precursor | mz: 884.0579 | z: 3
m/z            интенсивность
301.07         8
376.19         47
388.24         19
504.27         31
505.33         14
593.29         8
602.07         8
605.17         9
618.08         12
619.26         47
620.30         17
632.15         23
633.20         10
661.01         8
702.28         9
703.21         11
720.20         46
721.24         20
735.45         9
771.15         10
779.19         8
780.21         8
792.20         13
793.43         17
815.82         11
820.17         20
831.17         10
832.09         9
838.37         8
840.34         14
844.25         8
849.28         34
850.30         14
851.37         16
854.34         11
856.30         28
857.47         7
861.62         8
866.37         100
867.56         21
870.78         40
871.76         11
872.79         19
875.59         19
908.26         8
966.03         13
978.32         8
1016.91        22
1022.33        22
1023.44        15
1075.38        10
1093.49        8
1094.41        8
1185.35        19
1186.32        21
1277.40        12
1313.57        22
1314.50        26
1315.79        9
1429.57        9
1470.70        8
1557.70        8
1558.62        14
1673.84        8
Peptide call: [TMT6plex]-ASPFC[Carbamidomethyl]DDYQDEDEETDQK[TMT6plex] 0.99
Modifications: a TMT 6/10/11-plex tag on the N-terminus, carbamidomethylation on C5 and a TMT 6/10/11-plex tag on K18
Elemental formula: C105[13C]8H166N24[15N]2O45S
Theoretical neutral mass: 2649.1430 Da
Error: +3.3 ppm
Intensity explained: 49%
Bond coverage: 15 of 17
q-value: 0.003
Source protein: NHS-like protein 1 (NHSL1, Q5SYE7)
Residues: 144-161
Peptide ends: one end was not made by the enzyme
Residues whose order the peaks leave open: P3-F4, D10-E11
Interpreted peaks: b(1) 301.07, y(1) 376.19, b(2) 388.24, y(2) 504.27, y(2) isotope 505.33, b(8) 2+ 593.29, y(3) 619.26, y(3) isotope 620.30, b(4) 632.15, b(4) isotope 633.20, y(9)-NH3 2+ 661.01, y(4)-H2O 702.28, y(4)-NH3 703.21, y(4) 720.20, y(4) isotope 721.24, b(11) 2+ 779.19, b(5) 792.20, y(5) 849.28, y(5) isotope 850.30, y(12) 2+ 872.79, b(14) 2+ 966.03, y(6) 978.32, b(7) 1022.33, b(7) isotope 1023.44, y(7)-H2O 1075.38, y(7) 1093.49, b(8) 1185.35, b(9) 1313.57, b(11) 1557.70

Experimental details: Derived from Homo sapiens. Sample conditions: material: cells (streptavidin-enriched proximity-labeled proteins); genotype: doxycycline-inducible AT1R-APEX overexpression; extract: biotin-streptavidin enrichment; method: TMT multiplexed labeling, Orbitrap. Digestion was done with trypsin. Spectra were acquired by CID fragmentation. Fragment m/z values are accurate only to about 0.5.